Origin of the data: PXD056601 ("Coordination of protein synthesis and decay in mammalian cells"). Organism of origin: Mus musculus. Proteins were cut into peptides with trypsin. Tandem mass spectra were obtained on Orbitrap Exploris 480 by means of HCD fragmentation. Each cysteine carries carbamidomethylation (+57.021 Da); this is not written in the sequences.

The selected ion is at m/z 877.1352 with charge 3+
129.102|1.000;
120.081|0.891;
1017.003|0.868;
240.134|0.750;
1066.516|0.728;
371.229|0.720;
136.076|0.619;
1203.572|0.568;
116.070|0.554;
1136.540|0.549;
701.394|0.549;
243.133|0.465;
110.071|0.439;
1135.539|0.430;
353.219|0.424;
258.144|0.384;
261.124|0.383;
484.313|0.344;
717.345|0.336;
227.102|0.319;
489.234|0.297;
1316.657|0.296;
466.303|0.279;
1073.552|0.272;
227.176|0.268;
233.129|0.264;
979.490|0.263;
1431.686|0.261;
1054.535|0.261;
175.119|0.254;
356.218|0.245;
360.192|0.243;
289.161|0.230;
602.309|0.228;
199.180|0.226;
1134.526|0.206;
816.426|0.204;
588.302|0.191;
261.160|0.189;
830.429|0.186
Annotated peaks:
y1 +R	175.119
y2 +N	289.161
y6	701.394
y7 +D	816.426
y8 +Y	979.490
y9 +S	1066.516
y10 +H	1203.572
y11 +L	1316.657
y12 +D	1431.686
y17++	1017.003
y18++ +L	1073.552
b2 +EK	258.144
b3 +L	371.229
b4 +I	484.313
b2-H2O	240.134
b3-H2O	353.219
b4-H2O	466.303
int LI-CO	199.180
int LI	227.176
int PY-CO	233.129
int EL	243.133
int PY	261.124
int PYV	360.192
int PYVE	489.234
int PYVELD	717.345
immonium H	110.071
immonium Y	136.076
First choice: EKLILPYVELDLHSYDLGIENR
Probability: 99%
Mods: none | Theoretical neutral mass: 2628.3799 Da | Explained intensity: 68% | Cleavages seen: 13 of 21 | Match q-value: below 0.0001